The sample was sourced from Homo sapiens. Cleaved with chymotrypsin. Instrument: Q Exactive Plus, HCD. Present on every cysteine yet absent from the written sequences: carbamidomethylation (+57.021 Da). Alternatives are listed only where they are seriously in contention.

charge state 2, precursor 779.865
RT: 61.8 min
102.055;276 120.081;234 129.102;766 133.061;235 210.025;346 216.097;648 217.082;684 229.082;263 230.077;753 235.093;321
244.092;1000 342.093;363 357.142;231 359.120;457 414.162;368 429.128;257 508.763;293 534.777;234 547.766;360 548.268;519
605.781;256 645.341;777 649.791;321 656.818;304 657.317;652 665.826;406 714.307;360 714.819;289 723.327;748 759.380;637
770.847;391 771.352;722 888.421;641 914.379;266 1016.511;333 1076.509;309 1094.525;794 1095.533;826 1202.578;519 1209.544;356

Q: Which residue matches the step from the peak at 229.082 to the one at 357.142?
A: Observed 128.060, residue mass 128.059, matched to glutamine (Q).

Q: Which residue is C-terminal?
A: Leucine or isoleucine, L/I.

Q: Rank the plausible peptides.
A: {"[+42.0106]-ADQGEKENPMREL": 0.99}

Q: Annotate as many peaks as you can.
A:
645.341,y5
759.380,y6
888.421,y7
1016.511,y8
508.763,y8++
1202.578,y10
665.826,y11++
723.327,y12++
229.082,b2
357.142,b3
414.162,b4
914.379,b8
649.791,b11++
714.307,b12++
656.818,y11-H2O++
657.317,y11-NH3++
714.819,y12-NH3++
770.847,precursor-H2O++
771.352,precursor-NH3++
216.097,int(DQ-CO)
244.092,int(DQ)
102.055,imm. E

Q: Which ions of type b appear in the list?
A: b2, b3, b4, b8, b11 and b12.